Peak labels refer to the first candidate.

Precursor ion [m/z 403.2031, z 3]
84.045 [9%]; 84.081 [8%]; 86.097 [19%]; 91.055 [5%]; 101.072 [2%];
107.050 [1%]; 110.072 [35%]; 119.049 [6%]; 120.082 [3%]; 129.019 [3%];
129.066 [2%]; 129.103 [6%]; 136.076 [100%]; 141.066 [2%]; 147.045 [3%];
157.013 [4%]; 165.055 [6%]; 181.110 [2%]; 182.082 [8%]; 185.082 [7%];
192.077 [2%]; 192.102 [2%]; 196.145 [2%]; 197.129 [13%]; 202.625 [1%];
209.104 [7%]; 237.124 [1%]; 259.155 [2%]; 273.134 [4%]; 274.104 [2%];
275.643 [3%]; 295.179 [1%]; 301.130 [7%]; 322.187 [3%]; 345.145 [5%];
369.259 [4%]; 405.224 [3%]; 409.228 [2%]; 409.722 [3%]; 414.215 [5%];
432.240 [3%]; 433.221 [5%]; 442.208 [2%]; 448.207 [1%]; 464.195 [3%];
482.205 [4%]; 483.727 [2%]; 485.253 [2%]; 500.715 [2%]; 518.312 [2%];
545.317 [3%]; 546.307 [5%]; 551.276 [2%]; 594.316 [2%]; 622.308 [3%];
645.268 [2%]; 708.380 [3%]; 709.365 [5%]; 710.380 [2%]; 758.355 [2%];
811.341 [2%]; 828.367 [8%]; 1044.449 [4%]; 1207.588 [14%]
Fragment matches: 182.082 = y1+ +Y | 345.145 = y2+ +Y | 482.205 = y3+ +H | 645.268 = y4+ +Y | 758.355 = y5+ +I | 448.207 = y6++ +H | 483.727 = y7++ +A | 464.195 = y3-H2O+ | 295.179 = b3-H2O+ | 432.240 = b4-H2O+ | 433.221 = b4-NH3+ | 545.317 = b5-H2O+ | 546.307 = b5-NH3+ | 708.380 = b6-H2O+ | 709.365 = b6-NH3+ | 101.072 = a1+ | 1207.588 = p+ | 181.110 = int AH-CO | 209.104 = int AH | 273.134 = int YH-CO | 301.130 = int YH | 322.187 = int LAH | 414.215 = int HIY | 485.253 = int AHIY | 551.276 = int HIYH | 84.045 = imm. Q-NH3 | 86.097 = imm. L/I | 110.072 = imm. H | 136.076 = imm. Y
Peptide matches:
- QLAHIYHYY: 0.99
Matched intensity: 68%; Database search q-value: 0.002; Source protein: Structural maintenance of chromosomes flexible hinge domain-containing protein 1 (SMCHD1, A6NHR9); Residues the ladder does not order: Q1-L2

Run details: Organism of origin: Homo sapiens. Sample details: extract: MHC class I immunoprecipitated peptides. The peptides under study were measured in the absence of a protease digestion step. Data acquired on orbitrap.